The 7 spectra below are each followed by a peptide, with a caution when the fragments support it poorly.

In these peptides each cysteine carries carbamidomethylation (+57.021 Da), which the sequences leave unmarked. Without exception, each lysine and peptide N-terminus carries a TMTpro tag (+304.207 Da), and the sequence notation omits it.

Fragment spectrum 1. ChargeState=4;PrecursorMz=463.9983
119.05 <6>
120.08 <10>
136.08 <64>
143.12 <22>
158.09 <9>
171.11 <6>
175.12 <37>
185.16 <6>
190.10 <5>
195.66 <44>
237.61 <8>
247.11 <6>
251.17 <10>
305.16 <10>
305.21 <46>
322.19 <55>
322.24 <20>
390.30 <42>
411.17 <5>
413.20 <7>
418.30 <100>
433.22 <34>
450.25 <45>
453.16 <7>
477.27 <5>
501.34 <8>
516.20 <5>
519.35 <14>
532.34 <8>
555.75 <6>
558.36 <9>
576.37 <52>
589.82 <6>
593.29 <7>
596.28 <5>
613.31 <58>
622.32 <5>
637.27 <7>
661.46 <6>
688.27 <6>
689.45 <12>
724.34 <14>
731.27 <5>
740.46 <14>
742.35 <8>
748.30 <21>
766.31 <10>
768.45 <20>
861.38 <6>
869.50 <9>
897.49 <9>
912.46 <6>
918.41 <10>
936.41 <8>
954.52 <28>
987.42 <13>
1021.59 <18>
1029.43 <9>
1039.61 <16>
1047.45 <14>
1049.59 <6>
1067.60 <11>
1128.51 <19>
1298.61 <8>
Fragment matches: immonium F = 120.08, immonium Y = 136.08, GL-CO internal = 143.12, y1-NH3 = 158.09, GL internal = 171.11, y1 = 175.12, y2-NH3 = 305.16, tag ion = 305.21, y2 = 322.19, a1 = 390.30, b1 = 418.30, y3-NH3 = 433.22, y3 = 450.25, E[+23.9581]GLE internal = 453.16, b2-H2O = 501.34, b2 = 519.35, b3-H2O = 558.36, b3 = 576.37, y4-NH3 = 596.28, y4 = 613.31, a4 = 661.46, b4 = 689.45, y5-H2O = 724.34, y5 = 742.35, y7 = 912.46, y8-H2O = 1047.45
Interpretation: ITGLVEGLEYQFR and an aluminium ion in place of three protons (+23.958 Da), position not fixed by the fragments (highly likely)

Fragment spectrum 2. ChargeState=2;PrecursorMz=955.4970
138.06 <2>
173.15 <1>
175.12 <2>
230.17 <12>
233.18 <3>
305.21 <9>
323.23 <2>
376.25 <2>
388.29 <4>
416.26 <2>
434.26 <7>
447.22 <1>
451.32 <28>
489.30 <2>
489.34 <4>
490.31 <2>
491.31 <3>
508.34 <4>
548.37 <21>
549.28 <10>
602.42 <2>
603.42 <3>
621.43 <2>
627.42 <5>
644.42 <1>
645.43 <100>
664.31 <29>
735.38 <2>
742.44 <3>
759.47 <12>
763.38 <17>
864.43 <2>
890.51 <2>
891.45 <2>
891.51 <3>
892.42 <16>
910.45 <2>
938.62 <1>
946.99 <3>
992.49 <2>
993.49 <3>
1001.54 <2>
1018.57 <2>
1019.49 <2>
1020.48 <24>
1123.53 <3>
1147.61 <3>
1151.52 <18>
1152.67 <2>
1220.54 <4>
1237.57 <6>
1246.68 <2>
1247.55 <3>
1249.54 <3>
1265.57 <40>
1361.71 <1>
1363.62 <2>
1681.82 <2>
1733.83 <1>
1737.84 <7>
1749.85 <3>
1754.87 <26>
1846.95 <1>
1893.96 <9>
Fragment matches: tag ion = 305.21, b1 = 434.26, y1 = 451.32, y2 = 548.37, b2 = 549.28, y3-H2O = 627.42, y3 = 645.43, b3 = 664.31, a4 = 735.38, y4-NH3 = 742.44, y4 = 759.47, b4 = 763.38, a5 = 864.43, y5 = 890.51, b5 = 892.42, parent-NH3 2+ = 946.99, a6 = 992.49, y6-NH3 = 1001.54, y6 = 1018.57, b6 = 1020.48, a7 = 1123.53, y7 = 1147.61, b7 = 1151.52, a8 = 1237.57, y8 = 1246.68, b8-H2O = 1247.55, b8 = 1265.57, y9 = 1361.71
Interpretation: EDDVQ[+0.9840]QMNPPK (almost certain)

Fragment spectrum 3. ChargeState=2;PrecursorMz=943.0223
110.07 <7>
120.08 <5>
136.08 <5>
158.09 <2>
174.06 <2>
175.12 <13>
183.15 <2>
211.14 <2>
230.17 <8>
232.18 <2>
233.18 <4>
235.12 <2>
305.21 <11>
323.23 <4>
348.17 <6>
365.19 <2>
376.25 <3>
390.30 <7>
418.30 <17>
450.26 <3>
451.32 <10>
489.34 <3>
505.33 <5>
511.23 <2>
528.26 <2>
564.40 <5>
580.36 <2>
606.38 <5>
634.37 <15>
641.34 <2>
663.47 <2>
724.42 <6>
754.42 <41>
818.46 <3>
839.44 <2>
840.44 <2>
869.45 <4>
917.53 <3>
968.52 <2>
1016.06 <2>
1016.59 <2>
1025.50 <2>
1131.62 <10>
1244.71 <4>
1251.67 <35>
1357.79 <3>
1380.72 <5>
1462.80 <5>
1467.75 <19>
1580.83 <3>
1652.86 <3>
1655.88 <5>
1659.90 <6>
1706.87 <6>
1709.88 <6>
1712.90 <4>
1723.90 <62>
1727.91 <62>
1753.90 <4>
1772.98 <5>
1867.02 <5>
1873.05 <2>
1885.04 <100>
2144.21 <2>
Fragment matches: immonium Y = 136.08, y1-NH3 = 158.09, y1 = 175.12, tag ion = 305.21, y2-NH3 = 348.17, y2 = 365.19, a1 = 390.30, b1 = 418.30, b2 = 505.33, y3-NH3 = 511.23, y3 = 528.26, a3 = 606.38, b3 = 634.37, y4 = 641.34, y5 = 754.42, b5 = 818.46, y6 = 869.45, b6 = 917.53, y7 = 968.52, b7 = 1016.59, b8 = 1131.62, b9 = 1244.71, y10 = 1251.67, b10 = 1357.79, y11 = 1380.72, y12 = 1467.75, parent = 1885.04
Interpretation: LSEPSVVDLLYW[+3.9949]R (highly likely)

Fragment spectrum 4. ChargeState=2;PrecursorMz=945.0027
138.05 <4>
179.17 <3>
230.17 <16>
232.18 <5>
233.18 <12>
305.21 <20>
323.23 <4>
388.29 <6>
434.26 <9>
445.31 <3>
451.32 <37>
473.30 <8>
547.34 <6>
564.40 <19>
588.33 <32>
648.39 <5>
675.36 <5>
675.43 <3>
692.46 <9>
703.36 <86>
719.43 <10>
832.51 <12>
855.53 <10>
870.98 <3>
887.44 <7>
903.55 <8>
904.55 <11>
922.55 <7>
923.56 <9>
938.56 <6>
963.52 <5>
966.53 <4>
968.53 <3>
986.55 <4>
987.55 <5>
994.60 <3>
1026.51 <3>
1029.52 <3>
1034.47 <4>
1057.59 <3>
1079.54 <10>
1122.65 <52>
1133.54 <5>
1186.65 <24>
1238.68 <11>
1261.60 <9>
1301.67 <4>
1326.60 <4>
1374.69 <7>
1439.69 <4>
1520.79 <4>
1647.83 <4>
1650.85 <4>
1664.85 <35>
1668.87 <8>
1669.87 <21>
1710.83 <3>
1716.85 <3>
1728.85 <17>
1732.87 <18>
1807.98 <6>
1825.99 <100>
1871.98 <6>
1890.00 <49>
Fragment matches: tag ion = 305.21, a2 = 445.31, y1 = 451.32, b2 = 473.30, y2 = 564.40, b3 = 588.33, a4 = 675.36, y3-NH3 = 675.43, y3 = 692.46, b4 = 703.36, y4 = 855.53, b6 = 887.44, y5-CH4SO = 938.56, b7 = 1034.47, y7-CH4SO = 1122.65, b8-CH4SO = 1133.54, y7 = 1186.65, b9-CH4SO = 1261.60, y8 = 1301.67, b10-CH4SO = 1374.69
Interpretation: PADDPSM[+15.9949]YQLK (almost certain)

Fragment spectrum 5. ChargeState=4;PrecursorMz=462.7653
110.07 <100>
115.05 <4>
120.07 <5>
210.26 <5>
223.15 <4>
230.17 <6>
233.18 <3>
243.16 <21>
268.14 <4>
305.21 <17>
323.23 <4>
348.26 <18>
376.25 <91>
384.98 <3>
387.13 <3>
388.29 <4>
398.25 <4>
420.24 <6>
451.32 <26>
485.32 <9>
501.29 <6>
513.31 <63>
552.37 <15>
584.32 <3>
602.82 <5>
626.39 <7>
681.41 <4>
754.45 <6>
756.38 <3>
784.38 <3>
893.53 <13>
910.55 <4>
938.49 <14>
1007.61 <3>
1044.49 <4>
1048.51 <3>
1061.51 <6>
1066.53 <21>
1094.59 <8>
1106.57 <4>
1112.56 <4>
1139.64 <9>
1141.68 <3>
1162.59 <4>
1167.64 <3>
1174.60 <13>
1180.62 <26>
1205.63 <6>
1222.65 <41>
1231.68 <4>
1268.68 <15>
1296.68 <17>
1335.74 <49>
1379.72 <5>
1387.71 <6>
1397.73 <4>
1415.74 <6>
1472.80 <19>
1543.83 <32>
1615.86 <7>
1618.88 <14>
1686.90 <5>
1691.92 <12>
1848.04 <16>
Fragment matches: immonium H = 110.07, tag ion = 305.21, a1 = 348.26, b1 = 376.25, PCE internal = 387.13, LQR internal = 398.25, y1 = 451.32, a2 = 485.32, b2 = 513.31, y2 = 552.37, b7 2+ = 584.32, y7-H2O 2+ = 602.82, b3 = 626.39, y3 = 681.41, b4 = 754.45, b5-NH3 = 893.53, b5 = 910.55, y5 = 938.49, b6 = 1007.61, y6 = 1094.59, a7 = 1139.64, b7 = 1167.64, y7-NH3 = 1205.63, y7 = 1222.65, a8 = 1268.68, b8 = 1296.68, y8 = 1335.74, b9-H2O = 1379.72, b9 = 1397.73, y9 = 1472.80, parent = 1848.04
Interpretation: AHLQRPCETK (almost certain)

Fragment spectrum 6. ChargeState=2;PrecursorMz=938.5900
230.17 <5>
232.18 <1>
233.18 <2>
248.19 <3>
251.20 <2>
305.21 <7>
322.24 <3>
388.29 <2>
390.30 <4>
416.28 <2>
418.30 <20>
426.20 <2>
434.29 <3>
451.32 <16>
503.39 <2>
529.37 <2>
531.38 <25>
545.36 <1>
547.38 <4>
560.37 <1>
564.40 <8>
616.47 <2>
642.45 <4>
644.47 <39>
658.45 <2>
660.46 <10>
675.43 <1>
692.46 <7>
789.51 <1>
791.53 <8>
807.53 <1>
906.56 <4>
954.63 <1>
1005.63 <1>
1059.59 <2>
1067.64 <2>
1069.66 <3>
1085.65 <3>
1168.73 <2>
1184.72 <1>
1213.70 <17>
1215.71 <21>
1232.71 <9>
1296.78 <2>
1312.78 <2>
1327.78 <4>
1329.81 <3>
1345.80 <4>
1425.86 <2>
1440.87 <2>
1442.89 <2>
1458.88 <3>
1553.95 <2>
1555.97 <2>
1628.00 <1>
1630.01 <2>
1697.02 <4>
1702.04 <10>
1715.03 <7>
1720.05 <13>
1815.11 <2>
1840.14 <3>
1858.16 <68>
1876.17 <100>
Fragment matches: tag ion = 305.21, a1 = 390.30, b1 = 418.30, y1-NH3 = 434.29, y1 = 451.32, a2 = 503.39, b2 = 531.38, y2-NH3 = 547.38, y2 = 564.40, a3 = 616.47, b3 = 644.47, y3-NH3 = 675.43, y3 = 692.46, y4 = 791.53, y5 = 906.56, y6 = 1005.63, b7-H2O = 1067.64, b7 = 1085.65, b8 = 1184.72, y8 = 1232.71, b9 = 1312.78, y9-H2O = 1327.78, y9 = 1345.80, b10 = 1425.86, y10-H2O = 1440.87, y10 = 1458.88, parent = 1876.17
Interpretation: LILP[+15.9949]NVDVQLK (more likely than not)

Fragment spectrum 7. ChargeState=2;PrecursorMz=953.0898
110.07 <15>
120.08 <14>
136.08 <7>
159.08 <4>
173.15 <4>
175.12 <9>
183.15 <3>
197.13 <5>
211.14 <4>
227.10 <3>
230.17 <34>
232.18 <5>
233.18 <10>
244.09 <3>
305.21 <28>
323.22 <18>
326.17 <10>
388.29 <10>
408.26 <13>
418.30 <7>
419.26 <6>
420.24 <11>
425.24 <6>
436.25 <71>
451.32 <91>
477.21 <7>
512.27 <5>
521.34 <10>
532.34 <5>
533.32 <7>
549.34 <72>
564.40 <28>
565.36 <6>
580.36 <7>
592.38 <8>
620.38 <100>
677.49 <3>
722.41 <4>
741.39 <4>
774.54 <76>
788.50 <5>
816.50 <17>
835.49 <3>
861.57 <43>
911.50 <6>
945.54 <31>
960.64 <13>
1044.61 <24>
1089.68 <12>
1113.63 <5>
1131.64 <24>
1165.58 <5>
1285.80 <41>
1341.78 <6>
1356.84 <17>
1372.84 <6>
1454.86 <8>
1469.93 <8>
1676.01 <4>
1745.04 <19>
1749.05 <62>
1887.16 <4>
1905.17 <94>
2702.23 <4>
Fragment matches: nothing assigned
Interpretation: unassigned

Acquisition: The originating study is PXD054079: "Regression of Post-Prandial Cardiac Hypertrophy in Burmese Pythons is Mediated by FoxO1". Taxon: Python bivittatus. The proteins underwent trypsin digestion. Mass spectrometer used: Q Exactive HF-X. Processing: isotope clusters collapsed and converted to charge 1; other peaks left as measured.